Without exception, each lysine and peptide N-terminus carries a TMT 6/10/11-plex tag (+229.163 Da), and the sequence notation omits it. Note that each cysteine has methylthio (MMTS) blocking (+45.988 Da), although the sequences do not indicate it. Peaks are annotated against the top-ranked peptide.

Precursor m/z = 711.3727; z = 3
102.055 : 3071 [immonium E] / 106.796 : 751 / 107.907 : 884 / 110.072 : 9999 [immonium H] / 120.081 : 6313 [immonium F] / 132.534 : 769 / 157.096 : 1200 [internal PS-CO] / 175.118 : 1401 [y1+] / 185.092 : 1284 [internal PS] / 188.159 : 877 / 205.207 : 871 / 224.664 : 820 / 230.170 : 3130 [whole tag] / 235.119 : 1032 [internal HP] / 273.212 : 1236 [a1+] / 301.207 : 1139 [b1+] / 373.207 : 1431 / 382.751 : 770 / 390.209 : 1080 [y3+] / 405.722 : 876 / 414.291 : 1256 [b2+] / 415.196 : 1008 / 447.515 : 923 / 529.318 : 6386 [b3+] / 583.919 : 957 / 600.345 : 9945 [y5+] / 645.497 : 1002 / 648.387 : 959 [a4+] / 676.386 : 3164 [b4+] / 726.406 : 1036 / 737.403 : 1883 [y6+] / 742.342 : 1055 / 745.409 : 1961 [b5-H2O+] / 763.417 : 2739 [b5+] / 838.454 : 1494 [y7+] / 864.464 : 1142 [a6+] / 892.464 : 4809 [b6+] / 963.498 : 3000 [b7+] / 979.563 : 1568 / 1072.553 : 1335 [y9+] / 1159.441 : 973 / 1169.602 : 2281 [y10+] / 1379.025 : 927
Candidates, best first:
* ALDFSEAPSFTHPLTNR (prob. 0.99)
Mods: only the fixed ones; Chemical formula: C93[13C]4H147N24[15N]O29; Precursor mass error: +2.9 ppm; Share of listed intensity explained: 81%; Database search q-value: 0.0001; Observed mass: 2131.096 Da; Residues the ladder does not order: S9-F10, P13-L14, T15-N16

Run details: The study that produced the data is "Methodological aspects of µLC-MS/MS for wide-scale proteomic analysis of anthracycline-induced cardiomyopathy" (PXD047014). The analysed material came from Oryctolagus cuniculus. Sample conditions: strain: New Zealand White; material: left ventricular myocardium; tmt channels: daunorubicin-treated and saline control, 3 animals each. Enzyme used for proteolysis: trypsin. For these measurements the instrument was Q Exactive and fragmentation was done by HCD.